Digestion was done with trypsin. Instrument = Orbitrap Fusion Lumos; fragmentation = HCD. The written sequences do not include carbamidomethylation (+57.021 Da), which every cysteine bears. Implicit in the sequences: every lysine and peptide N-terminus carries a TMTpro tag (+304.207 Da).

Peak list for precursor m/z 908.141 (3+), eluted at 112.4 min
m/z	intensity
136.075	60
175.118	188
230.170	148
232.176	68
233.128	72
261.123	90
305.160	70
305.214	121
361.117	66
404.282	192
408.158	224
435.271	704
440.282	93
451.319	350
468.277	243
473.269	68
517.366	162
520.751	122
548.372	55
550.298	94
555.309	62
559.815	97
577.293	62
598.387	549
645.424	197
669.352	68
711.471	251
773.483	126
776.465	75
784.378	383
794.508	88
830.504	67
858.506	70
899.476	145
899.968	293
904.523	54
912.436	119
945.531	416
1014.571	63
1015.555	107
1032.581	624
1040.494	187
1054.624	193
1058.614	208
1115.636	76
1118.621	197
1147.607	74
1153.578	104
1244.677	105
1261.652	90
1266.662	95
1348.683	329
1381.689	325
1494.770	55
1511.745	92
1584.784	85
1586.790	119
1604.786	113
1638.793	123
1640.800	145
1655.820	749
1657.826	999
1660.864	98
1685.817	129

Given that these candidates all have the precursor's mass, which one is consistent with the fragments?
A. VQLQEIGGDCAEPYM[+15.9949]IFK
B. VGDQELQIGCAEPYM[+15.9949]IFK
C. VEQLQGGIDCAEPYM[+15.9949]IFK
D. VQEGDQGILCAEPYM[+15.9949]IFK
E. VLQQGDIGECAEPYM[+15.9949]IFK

(E)

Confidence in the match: 99%
Annotation: 136.075 -> Y immonium, 305.214 -> intact tag, 361.117 -> ECA internal, 404.282 -> b1, 408.158 -> PYM[+15.9949] internal, 451.319 -> y1, 517.366 -> b2, 559.815 -> y6^2, 598.387 -> y2, 645.424 -> b3, 711.471 -> y3, 773.483 -> b4, 794.508 -> y4-64, 830.504 -> b5, 858.506 -> y4, 945.531 -> b6, 1054.624 -> y6-64, 1058.614 -> b7, 1115.636 -> b8, 1118.621 -> y6, 1244.677 -> b9, 1586.790 -> b12-18, 1604.786 -> b12